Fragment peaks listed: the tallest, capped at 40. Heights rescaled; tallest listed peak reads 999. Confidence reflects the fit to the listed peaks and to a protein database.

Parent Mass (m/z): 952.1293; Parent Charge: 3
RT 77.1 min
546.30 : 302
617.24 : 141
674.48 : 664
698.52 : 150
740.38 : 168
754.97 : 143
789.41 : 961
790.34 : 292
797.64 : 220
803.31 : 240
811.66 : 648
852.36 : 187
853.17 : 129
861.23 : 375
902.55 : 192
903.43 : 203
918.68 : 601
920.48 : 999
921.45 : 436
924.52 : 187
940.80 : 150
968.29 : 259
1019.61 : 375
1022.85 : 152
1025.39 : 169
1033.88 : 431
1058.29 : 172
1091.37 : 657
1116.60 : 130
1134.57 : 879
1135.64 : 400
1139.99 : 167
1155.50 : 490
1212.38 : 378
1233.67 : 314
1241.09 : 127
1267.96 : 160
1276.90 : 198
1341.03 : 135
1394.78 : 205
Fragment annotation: 546.30 is y5, 674.48 is y7 +GA, 789.41 is y8 +D, 920.48 is y9 +M, 1019.61 is y10 +V, 1134.57 is y11 +D, 1233.67 is y12 +V, 1022.85 is y19^2, 1058.29 is y20^2 +A, 1139.99 is y21^2 +Y, 740.38 is b6, 924.52 is b8 +AL, 1394.78 is b12, 754.97 is b13^2 +N, 811.66 is b14^2 +L, 861.23 is b15^2 +V, 918.68 is b16^2 +D, 968.29 is b17^2 +V, 1033.88 is b18^2 +M, 1091.37 is b19^2 +D, 1155.50 is b21^2 +GA, 1212.38 is b22^2 +N, 1241.09 is b23^2 +G, 1341.03 is b25^2 +AE, 903.43 is y9-NH3, 1116.60 is y11-H2O, 617.24 is y6 or y12^2, 790.34 is y8 13C, 921.45 is y9 13C, 1135.64 is y11 13C
Assignment: SFNDLYALKDQVNLVDVMDGANGAER
P(correct): 0.99
Modifications: none; Molecular formula: C122H192N34O43S; Monoisotopic mass: 2853.3603 Da; Error: +2.0 ppm; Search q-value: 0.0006; From protein: Glucose-6-phosphate isomerase (pgi, A0A1M5WR47); Taxon: Butyrivibrio fibrisolvens; Observed mass: 2853.366 Da; Residues the ladder does not order: S1-L5, K9-V12, G20-A21, A24-E25

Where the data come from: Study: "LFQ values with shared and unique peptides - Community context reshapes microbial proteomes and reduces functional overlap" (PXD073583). Synthetic consortia of gut-derived bacteria were grown as single cultures, pairwise cultures and four-member communities in YCFA medium with wheat straw fiber or fructose as the carbon source. Proteomes of cell pellets and supernatants were profiled to test how community partners, versus carbon source, shape each species' protein abundance and functional overlap. Sample details: medium: YCFA medium. The digest was prepared with trypsin. Fragmentation = CID. Fragment masses are of low resolution, good to about 0.5 m/z.